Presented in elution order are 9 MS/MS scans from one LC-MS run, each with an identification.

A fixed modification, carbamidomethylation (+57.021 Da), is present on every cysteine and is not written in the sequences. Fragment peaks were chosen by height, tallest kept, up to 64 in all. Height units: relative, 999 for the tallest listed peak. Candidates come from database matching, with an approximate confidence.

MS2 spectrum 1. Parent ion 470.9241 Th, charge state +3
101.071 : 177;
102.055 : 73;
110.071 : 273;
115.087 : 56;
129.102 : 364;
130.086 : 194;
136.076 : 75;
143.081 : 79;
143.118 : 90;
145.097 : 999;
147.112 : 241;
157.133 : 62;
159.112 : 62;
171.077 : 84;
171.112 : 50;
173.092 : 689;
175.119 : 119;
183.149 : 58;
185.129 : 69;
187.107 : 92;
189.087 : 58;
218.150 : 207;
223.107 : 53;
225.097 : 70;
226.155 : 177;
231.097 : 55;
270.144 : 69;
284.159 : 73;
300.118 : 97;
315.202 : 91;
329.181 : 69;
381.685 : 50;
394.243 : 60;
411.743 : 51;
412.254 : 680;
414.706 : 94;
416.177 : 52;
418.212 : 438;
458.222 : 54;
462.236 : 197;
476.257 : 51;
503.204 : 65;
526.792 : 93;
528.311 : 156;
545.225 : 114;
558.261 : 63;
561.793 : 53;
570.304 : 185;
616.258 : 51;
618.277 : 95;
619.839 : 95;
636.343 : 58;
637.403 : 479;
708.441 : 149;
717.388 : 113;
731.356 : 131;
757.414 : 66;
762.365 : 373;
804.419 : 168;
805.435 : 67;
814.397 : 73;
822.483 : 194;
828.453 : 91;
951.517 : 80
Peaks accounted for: 147.112 -> y1 | 218.150 -> y2 | 315.202 -> y3 | 412.254 -> y4 | 637.403 -> y6 | 708.441 -> y7 | 822.483 -> y8 | 411.743 -> y8^2 | 951.517 -> y9 | 526.792 -> y10^2 | 570.304 -> y11^2 | 619.839 -> y12^2 | 173.092 -> b2 | 129.102 -> y1-H2O | 130.086 -> y1-NH3 | 394.243 -> y4-H2O | 561.793 -> y11-NH3^2 | 145.097 -> a2 | 143.118 -> internal-AV-CO | 159.112 -> internal-VS-CO | 171.077 -> internal-ST-H2O | 171.112 -> internal-AV | 187.107 -> internal-VS | 189.087 -> internal-ST | 226.155 -> internal-PK | 231.097 -> internal-TE | 416.177 -> internal-TENA | 102.055 -> imm E
Possible identities: {"TAVSTENAPKPPAK": "almost certain, 99%"}
Elemental formula: C61H103N17O21 | Taxon: Amycolatopsis mediterranei

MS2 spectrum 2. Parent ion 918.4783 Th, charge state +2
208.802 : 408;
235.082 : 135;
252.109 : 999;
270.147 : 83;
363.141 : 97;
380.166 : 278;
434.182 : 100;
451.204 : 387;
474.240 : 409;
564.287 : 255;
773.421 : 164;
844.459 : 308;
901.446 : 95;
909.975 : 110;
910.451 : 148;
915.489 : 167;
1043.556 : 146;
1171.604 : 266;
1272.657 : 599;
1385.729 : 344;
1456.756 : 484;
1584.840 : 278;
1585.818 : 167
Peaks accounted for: 474.240 -> y4 | 773.421 -> y7 | 844.459 -> y8 | 915.489 -> y9 | 1043.556 -> y10 | 1171.604 -> y11 | 1272.657 -> y12 | 1385.729 -> y13 | 1584.840 -> y15 | 252.109 -> b2 | 380.166 -> b3 | 451.204 -> b4 | 564.287 -> b5 | 235.082 -> b2-NH3 | 363.141 -> b3-NH3 | 434.182 -> b4-NH3 | 909.975 -> precursor-NH3^2
Possible identities: {"NHQALTQQAASVIGNQR": "almost certain, 99%"}
Elemental formula: C75H126N28O26 | Taxon: Amycolatopsis mediterranei

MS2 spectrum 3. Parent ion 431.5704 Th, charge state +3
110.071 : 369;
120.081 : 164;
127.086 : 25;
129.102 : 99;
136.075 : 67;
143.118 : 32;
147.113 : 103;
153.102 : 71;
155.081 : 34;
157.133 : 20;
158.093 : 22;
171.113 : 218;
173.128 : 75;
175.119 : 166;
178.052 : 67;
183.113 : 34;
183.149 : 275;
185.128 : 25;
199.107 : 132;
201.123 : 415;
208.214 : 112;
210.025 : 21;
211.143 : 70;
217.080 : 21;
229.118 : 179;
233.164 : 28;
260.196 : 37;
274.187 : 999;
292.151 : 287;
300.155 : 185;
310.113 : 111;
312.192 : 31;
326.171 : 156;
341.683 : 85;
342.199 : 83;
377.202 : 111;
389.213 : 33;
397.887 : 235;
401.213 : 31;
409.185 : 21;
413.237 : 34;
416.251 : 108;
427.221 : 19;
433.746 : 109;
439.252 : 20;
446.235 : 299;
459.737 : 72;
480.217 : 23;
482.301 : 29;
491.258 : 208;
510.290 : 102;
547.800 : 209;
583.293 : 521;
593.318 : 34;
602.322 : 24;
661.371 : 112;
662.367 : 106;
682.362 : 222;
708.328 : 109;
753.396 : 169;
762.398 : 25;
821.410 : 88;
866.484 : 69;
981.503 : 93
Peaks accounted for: 175.119 -> y1 | 274.187 -> y2 | 389.213 -> y3 | 446.235 -> y4 | 583.293 -> y5 | 292.151 -> y5^2 | 682.362 -> y6 | 341.683 -> y6^2 | 753.396 -> y7 | 377.202 -> y7^2 | 866.484 -> y8 | 433.746 -> y8^2 | 981.503 -> y9 | 491.258 -> y9^2 | 547.800 -> y10^2 | 397.887 -> y11^3 | 199.107 -> b2 | 312.192 -> b3 | 427.221 -> b4 | 158.093 -> y1-NH3 | 171.113 -> a2 | 157.133 -> internal-LA-CO | 183.149 -> internal-PL-CO | 185.128 -> internal-LA | 201.123 -> internal-LD-CO | 211.143 -> internal-PL | 229.118 -> internal-LD | 300.155 -> internal-DLA | 310.113 -> internal-HGD | 326.171 -> internal-PLD | 342.199 -> internal-LDL | 409.185 -> internal-VHGD | 413.237 -> internal-LDLA | 439.252 -> internal-PLDL | 510.290 -> internal-PLDLA | 110.071 -> imm H
Possible identities: {"TPLDLAVHGDVR": "almost certain, 99%"}
Elemental formula: C56H93N17O18 | Taxon: Amycolatopsis mediterranei

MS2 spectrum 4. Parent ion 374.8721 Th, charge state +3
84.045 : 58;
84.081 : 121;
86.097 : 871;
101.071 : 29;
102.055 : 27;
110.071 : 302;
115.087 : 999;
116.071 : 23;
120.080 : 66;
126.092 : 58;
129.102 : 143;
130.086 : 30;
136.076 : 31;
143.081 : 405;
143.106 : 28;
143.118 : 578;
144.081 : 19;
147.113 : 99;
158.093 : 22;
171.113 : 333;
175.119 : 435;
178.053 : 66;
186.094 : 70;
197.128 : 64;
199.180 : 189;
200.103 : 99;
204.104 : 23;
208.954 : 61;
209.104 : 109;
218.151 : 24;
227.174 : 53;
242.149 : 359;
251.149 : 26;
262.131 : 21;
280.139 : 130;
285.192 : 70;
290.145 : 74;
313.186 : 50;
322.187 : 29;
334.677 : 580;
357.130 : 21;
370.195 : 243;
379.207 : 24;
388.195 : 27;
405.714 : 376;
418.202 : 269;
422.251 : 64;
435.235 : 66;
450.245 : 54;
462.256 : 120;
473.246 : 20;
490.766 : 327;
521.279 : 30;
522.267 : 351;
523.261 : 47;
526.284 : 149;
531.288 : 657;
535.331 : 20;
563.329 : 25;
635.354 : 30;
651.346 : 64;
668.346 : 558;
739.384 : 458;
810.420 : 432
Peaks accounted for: 175.119 -> y1 | 290.145 -> y2 | 418.202 -> y3 | 531.288 -> y4 | 668.346 -> y5 | 334.677 -> y5^2 | 739.384 -> y6 | 370.195 -> y6^2 | 810.420 -> y7 | 405.714 -> y7^2 | 462.256 -> y8^2 | 490.766 -> y9^2 | 526.284 -> y10^2 | 143.081 -> b2 | 200.103 -> b3 | 313.186 -> b4 | 158.093 -> y1-NH3 | 115.087 -> a2 | 285.192 -> a4 | 143.118 -> internal-GL-CO | 171.113 -> internal-GL | 209.104 -> internal-AH | 242.149 -> internal-LQ | 251.149 -> internal-HL | 280.139 -> internal-AAH | 322.187 -> internal-AHL | 379.207 -> internal-HLQ | 450.245 -> internal-AHLQ | 84.045 -> imm Q-NH3 | 86.097 -> imm L/I | 101.071 -> imm Q | 110.071 -> imm H
Possible identities: {"AAGLAAHLQDR": "almost certain, 99%"}
Elemental formula: C47H79N17O15 | Taxon: Amycolatopsis mediterranei

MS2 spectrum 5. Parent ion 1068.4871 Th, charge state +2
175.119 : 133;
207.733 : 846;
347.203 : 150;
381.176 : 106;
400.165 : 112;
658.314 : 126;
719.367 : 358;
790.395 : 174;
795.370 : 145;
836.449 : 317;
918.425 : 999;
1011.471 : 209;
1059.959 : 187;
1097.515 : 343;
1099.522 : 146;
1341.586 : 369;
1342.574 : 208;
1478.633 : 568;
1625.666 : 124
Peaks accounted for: 175.119 -> y1 | 347.203 -> y3 | 719.367 -> y7 | 790.395 -> y8 | 1097.515 -> y11 | 1341.586 -> y13 | 1478.633 -> y14 | 918.425 -> y17^2 | 658.314 -> b6 | 795.370 -> b7 | 1059.959 -> precursor-NH3^2
Possible identities: {"DGQPLFHDESGYAGLSDTAR": "highly likely, 90%"}
Elemental formula: C91H134N26O34 | Taxon: Amycolatopsis mediterranei

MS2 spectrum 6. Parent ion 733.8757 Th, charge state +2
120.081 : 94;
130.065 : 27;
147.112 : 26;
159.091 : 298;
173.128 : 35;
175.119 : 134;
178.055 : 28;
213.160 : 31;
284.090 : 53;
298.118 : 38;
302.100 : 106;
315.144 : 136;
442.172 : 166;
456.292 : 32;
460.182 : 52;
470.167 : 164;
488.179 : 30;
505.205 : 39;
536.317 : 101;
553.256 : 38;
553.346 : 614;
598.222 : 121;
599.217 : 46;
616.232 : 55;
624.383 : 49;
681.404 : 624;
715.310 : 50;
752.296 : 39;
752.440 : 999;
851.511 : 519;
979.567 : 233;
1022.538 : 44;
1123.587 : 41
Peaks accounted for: 175.119 -> y1 | 456.292 -> y4 | 553.346 -> y5 | 624.383 -> y6 | 681.404 -> y7 | 752.440 -> y8 | 851.511 -> y9 | 979.567 -> y10 | 302.100 -> b3 | 488.179 -> b4 | 616.232 -> b5 | 715.310 -> b6 | 536.317 -> y5-NH3 | 284.090 -> b3-H2O | 470.167 -> b4-H2O | 598.222 -> b5-H2O | 460.182 -> a4 | 315.144 -> internal-WQ | 159.091 -> imm W
Possible identities: {"EGDWQVAGAPPALR": "almost certain, 99%"}
Elemental formula: C65H99N19O20 | Taxon: Amycolatopsis mediterranei

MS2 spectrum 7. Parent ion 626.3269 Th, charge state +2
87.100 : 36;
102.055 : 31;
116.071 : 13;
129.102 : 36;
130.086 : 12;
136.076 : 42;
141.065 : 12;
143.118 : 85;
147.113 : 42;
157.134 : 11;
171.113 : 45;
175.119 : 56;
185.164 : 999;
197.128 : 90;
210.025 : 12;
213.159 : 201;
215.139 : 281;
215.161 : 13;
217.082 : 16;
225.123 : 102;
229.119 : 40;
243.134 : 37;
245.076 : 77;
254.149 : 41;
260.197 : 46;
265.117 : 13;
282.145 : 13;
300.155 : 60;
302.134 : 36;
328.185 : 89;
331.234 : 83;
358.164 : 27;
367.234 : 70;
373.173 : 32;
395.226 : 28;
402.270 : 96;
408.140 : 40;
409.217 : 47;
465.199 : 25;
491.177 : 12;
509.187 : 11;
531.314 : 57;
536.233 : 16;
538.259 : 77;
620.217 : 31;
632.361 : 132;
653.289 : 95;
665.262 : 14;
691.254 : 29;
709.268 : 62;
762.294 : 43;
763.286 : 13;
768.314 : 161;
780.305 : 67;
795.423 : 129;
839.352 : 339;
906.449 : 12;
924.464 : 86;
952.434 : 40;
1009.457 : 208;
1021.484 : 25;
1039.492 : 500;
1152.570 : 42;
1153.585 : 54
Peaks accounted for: 147.113 -> y1 | 260.197 -> y2 | 331.234 -> y3 | 402.270 -> y4 | 531.314 -> y5 | 632.361 -> y6 | 795.423 -> y7 | 924.464 -> y8 | 1039.492 -> y9 | 1152.570 -> y10 | 213.159 -> b2 | 328.185 -> b3 | 129.102 -> y1-H2O | 130.086 -> y1-NH3 | 906.449 -> y8-H2O | 1021.484 -> y9-H2O | 185.164 -> a2 | 217.082 -> internal-DE-CO | 229.119 -> internal-ID | 245.076 -> internal-DE | 265.117 -> internal-YT | 302.134 -> internal-TEA | 373.173 -> internal-TEAA | 408.140 -> internal-DEY | 465.199 -> internal-YTEA | 509.187 -> internal-DEYT | 102.055 -> imm E | 136.076 -> imm Y
Possible identities: {"VIDEYTEAALK": "almost certain, 99%"}
Elemental formula: C56H90N12O20 | Taxon: Amycolatopsis mediterranei
Further peaks fit a co-eluting peptide: ELGLADDEYAR (2+, m/z 626.30): 175.119 -> y1 | 243.134 -> b2 | 300.155 -> b3 | 409.217 -> y3 | 538.259 -> y4 | 653.289 -> y5 | 768.314 -> y6 | 839.352 -> y7 | 952.434 -> y8 | 1009.457 -> y9

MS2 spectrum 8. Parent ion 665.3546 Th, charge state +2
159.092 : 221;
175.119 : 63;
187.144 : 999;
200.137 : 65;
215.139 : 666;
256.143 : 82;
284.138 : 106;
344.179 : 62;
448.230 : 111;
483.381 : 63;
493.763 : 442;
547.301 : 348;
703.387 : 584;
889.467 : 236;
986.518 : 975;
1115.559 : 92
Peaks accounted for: 175.119 -> y1 | 448.230 -> y3 | 547.301 -> y4 | 703.387 -> y6 | 889.467 -> y7 | 986.518 -> y8 | 493.763 -> y8^2 | 1115.559 -> y9 | 215.139 -> b2 | 344.179 -> b3 | 187.144 -> a2 | 256.143 -> internal-PW-CO | 284.138 -> internal-PW | 159.092 -> imm W
Possible identities: {"TLEPWGVVSWR": "almost certain, 99%"}
Elemental formula: C63H92N16O16 | Taxon: Amycolatopsis mediterranei

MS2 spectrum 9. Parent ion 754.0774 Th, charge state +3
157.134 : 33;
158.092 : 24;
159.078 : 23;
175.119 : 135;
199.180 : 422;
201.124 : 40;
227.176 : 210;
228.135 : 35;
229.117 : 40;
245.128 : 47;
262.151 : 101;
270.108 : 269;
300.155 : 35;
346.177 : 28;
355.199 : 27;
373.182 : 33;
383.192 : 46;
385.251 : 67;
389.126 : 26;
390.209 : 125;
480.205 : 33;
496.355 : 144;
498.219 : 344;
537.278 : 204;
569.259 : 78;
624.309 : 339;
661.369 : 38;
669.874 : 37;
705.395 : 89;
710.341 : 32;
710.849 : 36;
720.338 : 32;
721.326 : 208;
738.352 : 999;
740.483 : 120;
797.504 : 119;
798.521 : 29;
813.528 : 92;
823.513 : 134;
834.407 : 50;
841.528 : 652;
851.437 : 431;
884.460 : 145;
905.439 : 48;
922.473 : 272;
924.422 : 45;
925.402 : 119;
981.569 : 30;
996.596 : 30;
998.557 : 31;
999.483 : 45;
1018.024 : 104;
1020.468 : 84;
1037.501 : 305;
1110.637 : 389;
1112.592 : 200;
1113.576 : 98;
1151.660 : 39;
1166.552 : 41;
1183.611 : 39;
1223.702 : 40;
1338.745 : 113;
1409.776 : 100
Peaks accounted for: 175.119 -> y1 | 262.151 -> y2 | 390.209 -> y3 | 537.278 -> y4 | 624.309 -> y5 | 738.352 -> y6 | 851.437 -> y7 | 922.473 -> y8 | 1037.501 -> y9 | 710.341 -> y13^2 | 834.407 -> y15^2 | 227.176 -> b2 | 496.355 -> b4 | 740.483 -> b6 | 841.528 -> b7 | 1110.637 -> b10 | 1223.702 -> b11 | 1338.745 -> b12 | 669.874 -> b12^2 | 1409.776 -> b13 | 705.395 -> b13^2 | 158.092 -> y1-NH3 | 245.128 -> y2-NH3 | 373.182 -> y3-NH3 | 720.338 -> y6-H2O | 721.326 -> y6-NH3 | 905.439 -> y8-NH3 | 1020.468 -> y9-NH3 | 823.513 -> b7-H2O | 199.180 -> a2 | 201.124 -> internal-DL-CO | 228.135 -> internal-LN | 229.117 -> internal-DL | 270.108 -> internal-PGD | 300.155 -> internal-LDA | 346.177 -> internal-PFT | 383.192 -> internal-PGDL | 498.219 -> internal-PGDLD | 569.259 -> internal-PGDLDA | 710.849 -> y13^2+i
Possible identities: {"LILRPFTPGDLDALNSFQSR": "almost certain, 99%"}
Elemental formula: C102H162N28O30 | Taxon: Amycolatopsis mediterranei

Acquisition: Sample species: Amycolatopsis mediterranei S699. Experimental condition: material: cells. Proteins were proteolysed with trypsin. The mass spectrometer used for acquisition was Q Exactive.